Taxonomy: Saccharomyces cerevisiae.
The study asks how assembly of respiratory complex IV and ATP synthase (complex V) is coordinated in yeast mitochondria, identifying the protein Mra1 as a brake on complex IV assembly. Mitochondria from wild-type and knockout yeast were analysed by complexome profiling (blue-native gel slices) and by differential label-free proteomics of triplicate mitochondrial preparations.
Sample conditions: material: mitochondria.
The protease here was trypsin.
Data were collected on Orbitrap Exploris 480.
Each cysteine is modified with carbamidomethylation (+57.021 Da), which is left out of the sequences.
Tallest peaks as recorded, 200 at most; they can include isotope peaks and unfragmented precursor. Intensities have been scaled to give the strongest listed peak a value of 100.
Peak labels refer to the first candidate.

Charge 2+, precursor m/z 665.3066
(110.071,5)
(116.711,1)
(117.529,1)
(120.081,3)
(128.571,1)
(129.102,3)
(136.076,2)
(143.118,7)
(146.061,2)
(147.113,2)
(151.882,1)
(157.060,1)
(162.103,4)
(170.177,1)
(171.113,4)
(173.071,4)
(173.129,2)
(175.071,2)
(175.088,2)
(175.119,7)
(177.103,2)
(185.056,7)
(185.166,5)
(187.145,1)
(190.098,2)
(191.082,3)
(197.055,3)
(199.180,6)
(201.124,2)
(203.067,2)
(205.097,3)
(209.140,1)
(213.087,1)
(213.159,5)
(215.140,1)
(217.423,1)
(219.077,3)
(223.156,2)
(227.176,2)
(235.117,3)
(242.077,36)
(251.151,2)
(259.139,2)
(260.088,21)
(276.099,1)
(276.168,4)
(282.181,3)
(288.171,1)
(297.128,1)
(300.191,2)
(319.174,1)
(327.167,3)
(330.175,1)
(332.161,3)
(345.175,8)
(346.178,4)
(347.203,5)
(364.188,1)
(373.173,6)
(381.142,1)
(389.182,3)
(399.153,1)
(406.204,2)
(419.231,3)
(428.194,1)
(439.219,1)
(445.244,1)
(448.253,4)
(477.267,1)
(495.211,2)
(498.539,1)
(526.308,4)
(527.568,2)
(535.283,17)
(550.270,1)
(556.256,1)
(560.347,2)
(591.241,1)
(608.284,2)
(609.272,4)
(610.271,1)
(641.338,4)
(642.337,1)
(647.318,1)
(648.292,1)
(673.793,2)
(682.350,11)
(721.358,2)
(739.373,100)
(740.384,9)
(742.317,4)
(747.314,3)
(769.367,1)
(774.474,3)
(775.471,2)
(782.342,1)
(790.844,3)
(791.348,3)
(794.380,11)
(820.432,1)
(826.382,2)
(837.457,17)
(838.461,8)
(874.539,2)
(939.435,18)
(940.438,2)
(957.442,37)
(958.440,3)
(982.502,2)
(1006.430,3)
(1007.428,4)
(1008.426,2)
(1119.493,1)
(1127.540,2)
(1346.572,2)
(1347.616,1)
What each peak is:
| m/z | ion |
|---|---|
| 120.081 | imm. F |
| 143.118 | int. GL-CO |
| 171.113 | int. GL |
| 175.071 | a2 |
| 175.119 | y1 |
| 177.103 | int. GF-CO |
| 185.056 | b2-H2O |
| 203.067 | b2 |
| 205.097 | int. GF |
| 242.077 | b3-H2O |
| 259.139 | y2-NH3 |
| 260.088 | b3 |
| 276.099 | int. W[+31.9898]G |
| 276.168 | y2 |
| 330.175 | y3-NH3 |
| 332.161 | int. LW[+31.9898] |
| 345.175 | a4 |
| 346.178 | a4 13C |
| 347.203 | y3 |
| 373.173 | b4 |
| 389.182 | int. GLW[+31.9898] |
| 448.253 | y4 |
| 535.283 | y5 |
| 591.241 | b5 |
| 682.350 | y6 |
| 721.358 | y7-H2O |
| 739.373 | y7 |
| 939.435 | y8-H2O |
| 940.438 | y8-H2O 13C |
| 957.442 | y8 |
| 958.440 | y8 13C |
| 1127.540 | y10 |
Possible sequences: {"DSGLW[+31.9898]GFSTATR": "probable"}
Chemical formula: C57H84N16O21
Share of listed intensity explained: 60%
Cleavages seen: 10 of 11
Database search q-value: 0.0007
From protein: Cytochrome b-c1 complex subunit 1, mitochondrial (COR1, P07256)
Residues: 324-335
Organism: Saccharomyces cerevisiae
Neutral mass: 1328.599 Da